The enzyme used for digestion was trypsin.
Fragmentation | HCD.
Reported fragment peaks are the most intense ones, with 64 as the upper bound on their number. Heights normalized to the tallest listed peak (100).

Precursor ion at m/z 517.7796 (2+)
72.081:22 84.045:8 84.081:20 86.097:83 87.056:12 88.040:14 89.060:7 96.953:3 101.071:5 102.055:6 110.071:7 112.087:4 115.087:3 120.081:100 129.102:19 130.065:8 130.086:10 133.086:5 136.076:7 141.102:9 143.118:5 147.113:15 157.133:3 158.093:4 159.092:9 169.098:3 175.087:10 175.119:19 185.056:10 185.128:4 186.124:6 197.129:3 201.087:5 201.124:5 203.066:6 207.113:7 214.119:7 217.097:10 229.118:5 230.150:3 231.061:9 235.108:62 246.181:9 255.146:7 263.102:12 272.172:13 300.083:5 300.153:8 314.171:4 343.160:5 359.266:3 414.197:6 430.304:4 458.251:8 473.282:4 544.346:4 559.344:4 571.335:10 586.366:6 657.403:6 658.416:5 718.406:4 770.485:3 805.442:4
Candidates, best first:
  DFNVEALVK [0.99]
Molecular formula: C47H75N11O15 | Monoisotopic mass: 1033.5444 Da | Precursor error: +0.2 ppm | Share of listed intensity explained: 66% | Backbone bonds with an ion: 7 of 8 | Measured neutral mass: 1033.545 Da | Residues whose order the peaks leave open: D1-F2
Fragment assignments:
120.08: imm. F
86.10: imm. L/I
235.11: a2
72.08: imm. V
84.08: imm. K-NH3
129.10: y1-H2O
147.11: y1
88.04: a1
87.06: imm. N
263.10: b2
130.09: y1-NH3
246.18: y2
84.05: imm. E-H2O
214.12: int(NV)
414.20: int(NVEA)
186.12: int(NV-CO)
102.06: imm. E
229.12: int(VE)
658.42: y6
201.12: int(VE-CO)
201.09: int(EA)
343.16: int(NVE)
185.13: int(AL)
314.17: int(EAL)
559.34: y5
430.30: y4
157.13: int(AL-CO)
359.27: y3